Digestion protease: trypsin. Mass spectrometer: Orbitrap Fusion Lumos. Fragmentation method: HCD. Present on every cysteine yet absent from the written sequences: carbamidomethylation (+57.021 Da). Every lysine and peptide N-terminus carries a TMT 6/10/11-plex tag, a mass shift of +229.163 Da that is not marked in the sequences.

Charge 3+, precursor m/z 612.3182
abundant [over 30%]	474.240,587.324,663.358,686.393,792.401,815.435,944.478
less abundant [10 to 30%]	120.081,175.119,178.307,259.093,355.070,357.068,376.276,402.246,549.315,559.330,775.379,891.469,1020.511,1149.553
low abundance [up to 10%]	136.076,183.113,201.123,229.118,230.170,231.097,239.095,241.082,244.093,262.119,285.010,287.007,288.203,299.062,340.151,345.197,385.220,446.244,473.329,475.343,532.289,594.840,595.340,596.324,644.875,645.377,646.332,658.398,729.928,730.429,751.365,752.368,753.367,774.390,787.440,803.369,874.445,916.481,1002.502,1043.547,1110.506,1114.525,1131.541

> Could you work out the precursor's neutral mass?
From (m/z − 1.00728) × 3 we get 1833.933 Da.

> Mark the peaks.
175.119 [y1 +R], 288.203 [y2 +I], 402.246 [y3 +N], 549.315 [y4 +F], 663.358 [y5 +N], 792.401 [y6 +E], 891.469 [y7 +V], 1020.511 [y8 +E], 1149.553 [y9 +E], 345.197 [b1 +D], 474.240 [b2 +E], 587.324 [b3 +L], 686.393 [b4 +V], 815.435 [b5 +E], 944.478 [b6 +E], 1043.547 [b7 +V], 385.220 [y3-NH3], 532.289 [y4-NH3], 646.332 [y5-NH3], 774.390 [y6-H2O], 775.379 [y6-NH3], 874.445 [y7-NH3], 1002.502 [y8-H2O], 1131.541 [y9-H2O], 559.330 [a3], 658.398 [a4], 787.440 [a5], 916.481 [a6], 201.123 [int VE-CO], 229.118 [int VE], 231.097 [int EE-CO], 241.082 [int EE-H2O], 244.093 [int EN], 259.093 [int EE], 262.119 [int NF], 120.081 [imm F], 230.170 [intact tag]

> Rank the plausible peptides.
DELVEEVENFNIR, 99%

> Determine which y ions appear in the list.
y1, y2, y3, y4, y5, y6, y7, y8 and y9.

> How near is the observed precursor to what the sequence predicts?
Calculation gives m/z 612.3177, hence an error of +0.9 ppm.

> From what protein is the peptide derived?
Protein-lysine N-methyltransferase AT9943_LOCUS4789 (AT9943_LOCUS4789, A0A7G2E4J1), residues 285 to 297; number of other genes with the same peptide: 6.